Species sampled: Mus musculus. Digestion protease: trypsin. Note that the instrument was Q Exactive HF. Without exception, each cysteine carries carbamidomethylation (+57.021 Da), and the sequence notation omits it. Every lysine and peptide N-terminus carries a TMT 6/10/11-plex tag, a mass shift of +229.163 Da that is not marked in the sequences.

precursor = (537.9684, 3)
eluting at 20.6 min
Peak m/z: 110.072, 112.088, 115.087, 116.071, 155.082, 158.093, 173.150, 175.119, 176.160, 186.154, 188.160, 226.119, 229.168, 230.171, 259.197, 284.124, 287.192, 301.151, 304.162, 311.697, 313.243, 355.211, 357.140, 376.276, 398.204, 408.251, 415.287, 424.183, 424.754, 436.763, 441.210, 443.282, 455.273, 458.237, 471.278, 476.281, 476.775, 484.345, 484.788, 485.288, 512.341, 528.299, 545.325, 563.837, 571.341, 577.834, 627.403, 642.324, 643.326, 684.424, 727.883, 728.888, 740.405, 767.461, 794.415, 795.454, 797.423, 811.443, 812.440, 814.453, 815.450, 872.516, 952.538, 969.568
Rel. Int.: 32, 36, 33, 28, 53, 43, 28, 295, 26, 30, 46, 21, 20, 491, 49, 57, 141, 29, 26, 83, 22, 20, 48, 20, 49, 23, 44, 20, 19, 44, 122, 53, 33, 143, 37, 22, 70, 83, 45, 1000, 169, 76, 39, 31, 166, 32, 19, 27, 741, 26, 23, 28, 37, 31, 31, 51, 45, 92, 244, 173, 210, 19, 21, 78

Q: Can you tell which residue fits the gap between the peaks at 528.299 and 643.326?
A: Measured gap 115.027 versus residue mass 115.027: a match to aspartate (D).

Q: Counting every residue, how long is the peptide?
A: The peptide has 12 residues.

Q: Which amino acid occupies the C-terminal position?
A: Arginine [R].

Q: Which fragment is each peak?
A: Imm-R-NH3 (112.088), PG internal (155.082), y1-NH3 (158.093), y1 (175.119), cleaved tag (230.171), a1 (259.197), PGE internal (284.124), b1 (287.192), y2 (304.162), PSGD internal (357.140), y5^2+ (408.251), GK internal (415.287), y6^2+ (436.763), y4-NH3 (441.210), a3 (443.282), y4 (458.237), b3 (471.278), y7-H2O^2+ (476.281), y7-NH3^2+ (476.775), y7^2+ (485.288), PGK internal (512.341), b4 (528.299), b8^2+ (577.834), b5 (643.326), PGKPGE internal (795.454), y6 (872.516), y7-NH3 (952.538), y7 (969.568)

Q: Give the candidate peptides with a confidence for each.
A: GPSGDPGKPGER
Certainty: secure, 99%
Other candidates: none

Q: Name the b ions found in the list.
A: b1, b3, b4, b5 and b8.

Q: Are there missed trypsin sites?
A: No.

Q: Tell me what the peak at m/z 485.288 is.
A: The m/z 485.288 peak is y7^2+, meaning the last 7 residues (PGKPGER), charge 2+.

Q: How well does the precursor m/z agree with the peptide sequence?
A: We calculate m/z 537.9667, so the error is +3.2 ppm.